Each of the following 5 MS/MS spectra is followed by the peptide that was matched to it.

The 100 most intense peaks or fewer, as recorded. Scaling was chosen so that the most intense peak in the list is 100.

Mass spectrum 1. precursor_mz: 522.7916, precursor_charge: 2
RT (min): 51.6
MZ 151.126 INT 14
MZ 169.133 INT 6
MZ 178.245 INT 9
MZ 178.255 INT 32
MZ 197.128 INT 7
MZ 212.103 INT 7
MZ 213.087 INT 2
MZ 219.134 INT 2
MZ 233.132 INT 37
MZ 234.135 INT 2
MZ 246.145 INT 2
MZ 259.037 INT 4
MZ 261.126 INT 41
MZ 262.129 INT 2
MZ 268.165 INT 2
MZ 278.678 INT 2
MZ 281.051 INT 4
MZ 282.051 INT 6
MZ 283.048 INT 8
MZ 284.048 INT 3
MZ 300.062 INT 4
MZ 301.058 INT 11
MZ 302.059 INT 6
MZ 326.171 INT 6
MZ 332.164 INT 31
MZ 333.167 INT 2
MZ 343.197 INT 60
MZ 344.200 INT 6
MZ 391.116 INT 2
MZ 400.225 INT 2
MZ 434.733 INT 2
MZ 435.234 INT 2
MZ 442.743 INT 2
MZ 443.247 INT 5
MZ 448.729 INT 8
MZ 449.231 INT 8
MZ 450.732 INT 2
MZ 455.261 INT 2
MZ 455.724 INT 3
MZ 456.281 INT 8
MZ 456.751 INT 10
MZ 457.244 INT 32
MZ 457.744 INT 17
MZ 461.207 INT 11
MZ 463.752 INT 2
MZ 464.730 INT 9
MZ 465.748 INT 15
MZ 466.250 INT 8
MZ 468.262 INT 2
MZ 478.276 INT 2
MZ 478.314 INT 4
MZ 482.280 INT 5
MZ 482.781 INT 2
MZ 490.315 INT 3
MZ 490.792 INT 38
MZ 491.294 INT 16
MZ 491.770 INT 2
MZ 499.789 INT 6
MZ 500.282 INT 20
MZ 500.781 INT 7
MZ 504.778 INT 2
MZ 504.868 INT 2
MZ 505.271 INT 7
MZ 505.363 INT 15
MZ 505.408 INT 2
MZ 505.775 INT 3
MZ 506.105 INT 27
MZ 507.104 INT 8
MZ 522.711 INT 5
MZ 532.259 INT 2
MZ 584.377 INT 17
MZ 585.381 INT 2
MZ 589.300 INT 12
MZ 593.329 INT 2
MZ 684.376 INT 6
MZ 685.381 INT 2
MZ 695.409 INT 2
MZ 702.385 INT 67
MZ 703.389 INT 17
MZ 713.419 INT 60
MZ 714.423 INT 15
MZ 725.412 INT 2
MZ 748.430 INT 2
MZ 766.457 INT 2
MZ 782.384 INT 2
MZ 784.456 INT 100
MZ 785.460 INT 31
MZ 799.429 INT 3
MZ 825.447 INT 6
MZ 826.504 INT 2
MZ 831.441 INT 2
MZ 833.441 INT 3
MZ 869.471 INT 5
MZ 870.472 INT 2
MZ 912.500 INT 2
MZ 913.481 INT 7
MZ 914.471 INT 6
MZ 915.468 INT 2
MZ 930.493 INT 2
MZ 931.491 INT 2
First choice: M(ox)LAEKLPNL - 99%
PTMs: oxidation on M1
Intensity explained: 66%
Residues the ladder does not order: M1-L2
Explained peaks: 197.128 b2-CH4SO; 212.103 internal-PN; 233.132 a2; 234.135 a2 isotope; 246.145 y2; 261.126 b2; 262.129 b2 isotope; 268.165 b3-CH4SO; 326.171 y3-NH3; 332.164 b3; 333.167 b3 isotope; 343.197 y3; 344.200 y3 isotope; 400.225 b7++; 448.729 b8-NH3++; 449.231 b8-NH3++ isotope; 456.281 y4; 457.244 b8++; 457.744 b8++ isotope; 461.207 b4; 490.792 precursor-CH4SO++; 491.294 precursor-CH4SO++ isotope; 584.377 y5; 585.381 y5 isotope; 589.300 b5; 684.376 b6-H2O; 685.381 b6-H2O isotope; 695.409 y6-H2O; 702.385 b6; 703.389 b6 isotope; 713.419 y6; 714.423 y6 isotope; 784.456 y7; 785.460 y7 isotope; 913.481 b8

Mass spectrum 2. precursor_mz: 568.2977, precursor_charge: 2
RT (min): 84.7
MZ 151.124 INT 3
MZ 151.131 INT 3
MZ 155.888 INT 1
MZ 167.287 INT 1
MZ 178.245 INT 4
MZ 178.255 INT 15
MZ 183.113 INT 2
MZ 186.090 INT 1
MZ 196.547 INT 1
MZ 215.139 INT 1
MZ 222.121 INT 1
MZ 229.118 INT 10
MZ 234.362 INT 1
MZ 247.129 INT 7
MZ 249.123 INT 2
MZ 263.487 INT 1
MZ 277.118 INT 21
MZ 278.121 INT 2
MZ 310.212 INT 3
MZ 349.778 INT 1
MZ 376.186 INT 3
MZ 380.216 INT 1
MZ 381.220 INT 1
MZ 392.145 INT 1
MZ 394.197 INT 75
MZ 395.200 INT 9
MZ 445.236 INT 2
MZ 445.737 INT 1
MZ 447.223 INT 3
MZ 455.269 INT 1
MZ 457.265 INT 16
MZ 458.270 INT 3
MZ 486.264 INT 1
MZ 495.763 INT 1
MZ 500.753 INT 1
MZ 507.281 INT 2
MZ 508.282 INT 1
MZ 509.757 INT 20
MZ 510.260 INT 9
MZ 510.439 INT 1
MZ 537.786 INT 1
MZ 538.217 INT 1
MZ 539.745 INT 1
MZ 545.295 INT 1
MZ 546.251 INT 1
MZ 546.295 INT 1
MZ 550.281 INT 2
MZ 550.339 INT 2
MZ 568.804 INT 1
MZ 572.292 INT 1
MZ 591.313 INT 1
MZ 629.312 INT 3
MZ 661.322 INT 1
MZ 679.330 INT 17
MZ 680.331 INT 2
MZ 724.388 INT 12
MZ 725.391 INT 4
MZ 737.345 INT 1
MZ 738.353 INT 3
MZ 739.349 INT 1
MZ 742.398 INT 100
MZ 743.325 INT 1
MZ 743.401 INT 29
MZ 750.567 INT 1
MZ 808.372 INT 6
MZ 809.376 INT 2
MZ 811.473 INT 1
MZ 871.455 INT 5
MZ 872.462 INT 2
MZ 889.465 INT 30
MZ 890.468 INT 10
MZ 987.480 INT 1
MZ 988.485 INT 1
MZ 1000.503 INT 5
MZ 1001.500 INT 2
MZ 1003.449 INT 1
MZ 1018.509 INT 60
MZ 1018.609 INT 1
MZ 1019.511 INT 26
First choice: LTIEDGIFEV - 99%
PTMs: none
Intensity explained: 85%
Residues the ladder does not order: L1-T2
Explained peaks: 215.139 b2; 229.118 y2-H2O; 247.129 y2; 249.123 internal-FE-CO; 277.118 internal-FE; 278.121 internal-FE isotope; 310.212 b3-H2O; 376.186 y3-H2O; 394.197 y3; 395.200 y3 isotope; 447.223 internal-GIFE; 457.265 b4; 458.270 b4 isotope; 507.281 y4; 508.282 y4 isotope; 572.292 b5; 629.312 b6; 661.322 y6-H2O; 679.330 y6; 680.331 y6 isotope; 724.388 b7-H2O; 725.391 b7-H2O isotope; 742.398 b7; 743.401 b7 isotope; 808.372 y7; 809.376 y7 isotope; 871.455 b8-H2O; 872.462 b8-H2O isotope; 889.465 b8; 890.468 b8 isotope; 1000.503 b9-H2O; 1001.500 b9-H2O isotope; 1018.509 b9; 1019.511 b9 isotope

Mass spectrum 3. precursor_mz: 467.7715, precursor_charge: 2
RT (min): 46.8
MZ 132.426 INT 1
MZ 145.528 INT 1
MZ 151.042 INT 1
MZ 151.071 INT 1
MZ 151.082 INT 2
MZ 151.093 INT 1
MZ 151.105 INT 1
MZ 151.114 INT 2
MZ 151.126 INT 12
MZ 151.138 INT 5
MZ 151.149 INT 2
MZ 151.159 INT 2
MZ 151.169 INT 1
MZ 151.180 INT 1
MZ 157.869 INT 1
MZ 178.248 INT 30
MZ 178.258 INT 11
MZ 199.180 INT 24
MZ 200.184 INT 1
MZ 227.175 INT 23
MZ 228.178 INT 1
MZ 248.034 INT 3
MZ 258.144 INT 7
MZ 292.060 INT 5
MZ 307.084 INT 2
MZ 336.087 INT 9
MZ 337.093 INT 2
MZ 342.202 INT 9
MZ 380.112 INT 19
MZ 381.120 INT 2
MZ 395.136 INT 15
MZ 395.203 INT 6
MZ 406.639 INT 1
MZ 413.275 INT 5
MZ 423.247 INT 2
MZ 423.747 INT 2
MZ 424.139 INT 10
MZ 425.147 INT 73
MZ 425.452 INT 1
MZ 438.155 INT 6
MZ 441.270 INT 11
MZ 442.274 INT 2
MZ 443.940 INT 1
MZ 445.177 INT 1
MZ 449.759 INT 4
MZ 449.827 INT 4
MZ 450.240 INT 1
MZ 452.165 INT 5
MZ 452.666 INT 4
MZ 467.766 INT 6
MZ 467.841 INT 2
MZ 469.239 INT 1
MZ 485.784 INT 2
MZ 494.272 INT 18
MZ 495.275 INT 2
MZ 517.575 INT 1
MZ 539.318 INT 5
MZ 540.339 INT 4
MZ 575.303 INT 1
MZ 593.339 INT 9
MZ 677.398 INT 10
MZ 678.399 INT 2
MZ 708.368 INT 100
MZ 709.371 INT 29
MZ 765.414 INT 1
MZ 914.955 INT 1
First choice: LLDVVHPAA - 99%
PTMs: none
Intensity explained: 50%
Residues the ladder does not order: P7-A8
Explained peaks: 199.180 a2; 200.184 a2 isotope; 227.175 b2; 228.178 b2 isotope; 258.144 y3; 342.202 b3; 395.203 y4; 413.275 a4; 423.247 b8++; 423.747 b8++ isotope; 441.270 b4; 442.274 b4 isotope; 494.272 y5; 495.275 y5 isotope; 540.339 b5; 593.339 y6; 677.398 b6; 678.399 b6 isotope; 708.368 y7; 709.371 y7 isotope

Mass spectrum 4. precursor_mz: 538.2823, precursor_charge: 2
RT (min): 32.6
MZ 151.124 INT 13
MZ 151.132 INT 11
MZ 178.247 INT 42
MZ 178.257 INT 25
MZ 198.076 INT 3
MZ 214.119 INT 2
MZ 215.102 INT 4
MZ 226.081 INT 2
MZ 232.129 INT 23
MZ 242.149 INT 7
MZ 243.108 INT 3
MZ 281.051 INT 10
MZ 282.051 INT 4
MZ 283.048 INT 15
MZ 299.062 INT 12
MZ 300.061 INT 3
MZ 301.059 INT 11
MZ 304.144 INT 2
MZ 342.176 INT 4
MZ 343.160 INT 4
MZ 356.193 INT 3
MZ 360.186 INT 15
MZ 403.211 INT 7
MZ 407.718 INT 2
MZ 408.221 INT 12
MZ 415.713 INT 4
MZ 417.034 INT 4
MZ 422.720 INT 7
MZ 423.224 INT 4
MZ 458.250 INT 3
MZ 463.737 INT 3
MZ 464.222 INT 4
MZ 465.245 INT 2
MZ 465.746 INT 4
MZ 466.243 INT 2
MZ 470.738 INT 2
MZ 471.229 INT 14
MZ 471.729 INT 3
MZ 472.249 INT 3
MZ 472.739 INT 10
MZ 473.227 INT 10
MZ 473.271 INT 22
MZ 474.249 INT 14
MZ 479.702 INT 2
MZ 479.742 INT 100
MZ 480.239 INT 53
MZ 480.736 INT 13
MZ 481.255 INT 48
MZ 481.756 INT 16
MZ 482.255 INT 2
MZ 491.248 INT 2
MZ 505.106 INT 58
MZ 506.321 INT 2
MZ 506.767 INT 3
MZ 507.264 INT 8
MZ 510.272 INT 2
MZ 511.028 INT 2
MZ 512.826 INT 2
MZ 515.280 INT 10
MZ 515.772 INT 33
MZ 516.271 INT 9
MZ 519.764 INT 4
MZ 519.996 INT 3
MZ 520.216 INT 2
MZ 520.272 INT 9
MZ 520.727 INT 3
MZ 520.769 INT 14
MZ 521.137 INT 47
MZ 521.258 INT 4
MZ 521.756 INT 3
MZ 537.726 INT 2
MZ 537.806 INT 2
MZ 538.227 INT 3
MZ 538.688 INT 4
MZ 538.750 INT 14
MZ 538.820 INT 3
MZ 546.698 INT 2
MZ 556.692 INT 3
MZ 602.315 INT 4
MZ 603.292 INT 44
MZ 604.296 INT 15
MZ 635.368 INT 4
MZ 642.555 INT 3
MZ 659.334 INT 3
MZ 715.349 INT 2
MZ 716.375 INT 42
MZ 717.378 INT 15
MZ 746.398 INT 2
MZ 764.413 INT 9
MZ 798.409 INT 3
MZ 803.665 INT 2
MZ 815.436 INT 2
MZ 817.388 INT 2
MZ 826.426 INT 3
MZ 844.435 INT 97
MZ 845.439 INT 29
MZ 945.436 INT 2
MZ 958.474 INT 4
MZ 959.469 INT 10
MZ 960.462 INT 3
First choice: RM(ox)VAEIQNV - 99%
PTMs: oxidation on M2
Intensity explained: 49%
Residues the ladder does not order: R1-M2
Explained peaks: 214.119 y2-H2O; 215.102 y2-NH3; 232.129 y2; 242.149 internal-IQ; 243.108 internal-QN; 304.144 b2; 342.176 y3-H2O; 343.160 y3-NH3; 356.193 internal-IQN; 360.186 y3; 403.211 b3; 422.720 b7++; 423.224 b7++ isotope; 470.738 b8-H2O++; 471.229 b8-NH3++; 471.729 b8-NH3++ isotope; 473.271 y4; 474.249 b4; 479.742 b8++; 480.239 b8++ isotope; 480.736 b8++ 2nd isotope; 602.315 y5; 603.292 b5; 604.296 b5 isotope; 716.375 b6; 717.378 b6 isotope; 826.426 b7-H2O; 844.435 b7; 845.439 b7 isotope; 958.474 b8

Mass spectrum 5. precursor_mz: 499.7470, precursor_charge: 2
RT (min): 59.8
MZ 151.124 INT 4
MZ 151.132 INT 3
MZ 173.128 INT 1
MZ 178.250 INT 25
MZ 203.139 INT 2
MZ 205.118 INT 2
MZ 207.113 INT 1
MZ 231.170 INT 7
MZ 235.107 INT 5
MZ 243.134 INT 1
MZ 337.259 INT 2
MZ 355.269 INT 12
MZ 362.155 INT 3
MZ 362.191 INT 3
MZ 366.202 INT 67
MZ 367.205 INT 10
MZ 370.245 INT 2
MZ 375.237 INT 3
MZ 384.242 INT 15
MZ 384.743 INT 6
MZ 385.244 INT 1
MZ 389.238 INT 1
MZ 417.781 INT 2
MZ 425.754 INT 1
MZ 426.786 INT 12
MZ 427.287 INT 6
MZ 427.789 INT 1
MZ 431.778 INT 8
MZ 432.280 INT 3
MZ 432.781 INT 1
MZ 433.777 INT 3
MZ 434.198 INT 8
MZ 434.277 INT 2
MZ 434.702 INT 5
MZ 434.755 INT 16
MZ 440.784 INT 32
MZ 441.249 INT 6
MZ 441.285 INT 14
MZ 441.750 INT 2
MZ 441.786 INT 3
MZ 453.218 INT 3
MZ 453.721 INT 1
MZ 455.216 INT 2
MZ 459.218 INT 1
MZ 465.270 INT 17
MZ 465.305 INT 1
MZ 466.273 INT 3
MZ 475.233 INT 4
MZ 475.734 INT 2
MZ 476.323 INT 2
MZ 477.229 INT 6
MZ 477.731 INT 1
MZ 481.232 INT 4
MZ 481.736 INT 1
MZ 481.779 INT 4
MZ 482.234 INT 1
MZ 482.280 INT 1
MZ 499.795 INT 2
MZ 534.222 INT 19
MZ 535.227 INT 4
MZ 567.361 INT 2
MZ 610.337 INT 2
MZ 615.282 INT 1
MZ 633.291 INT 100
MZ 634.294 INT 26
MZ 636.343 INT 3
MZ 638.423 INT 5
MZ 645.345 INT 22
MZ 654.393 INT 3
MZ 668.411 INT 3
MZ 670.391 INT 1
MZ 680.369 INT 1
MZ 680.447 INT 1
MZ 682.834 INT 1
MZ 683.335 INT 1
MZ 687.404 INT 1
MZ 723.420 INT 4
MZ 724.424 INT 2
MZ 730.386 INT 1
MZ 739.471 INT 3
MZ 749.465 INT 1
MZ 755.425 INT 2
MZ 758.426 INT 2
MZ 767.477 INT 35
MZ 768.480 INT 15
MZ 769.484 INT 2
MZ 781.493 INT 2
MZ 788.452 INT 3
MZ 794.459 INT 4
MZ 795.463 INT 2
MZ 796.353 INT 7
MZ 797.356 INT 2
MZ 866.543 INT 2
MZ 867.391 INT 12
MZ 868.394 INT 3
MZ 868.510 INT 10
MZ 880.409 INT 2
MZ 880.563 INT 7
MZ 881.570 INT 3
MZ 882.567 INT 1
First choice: TAM(ox)DVVYAL - 90%
PTMs: oxidation on M3
Intensity explained: 41%
Residues the ladder does not order: T1-V5
Explained peaks: 203.139 y2; 207.113 internal-YA-CO; 235.107 internal-YA; 366.202 y3; 367.205 y3 isotope; 465.270 y4; 466.273 y4 isotope; 534.222 b5; 535.227 b5 isotope; 615.282 b6-H2O; 633.291 b6; 634.294 b6 isotope; 796.353 b7; 797.356 b7 isotope; 867.391 b8; 868.394 b8 isotope
Likely interfering peptide: IPRSITVLV [z=2] - 231.170 y2; 567.361 b5; 668.411 b6; 767.477 b7; 880.563 b8

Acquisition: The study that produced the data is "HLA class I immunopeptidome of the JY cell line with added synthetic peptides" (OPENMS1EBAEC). organism=Homo sapiens. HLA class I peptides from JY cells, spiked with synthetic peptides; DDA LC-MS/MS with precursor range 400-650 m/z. The spectra come from peptides that were not subjected to protease digestion. The spectra were recorded with CID fragmentation.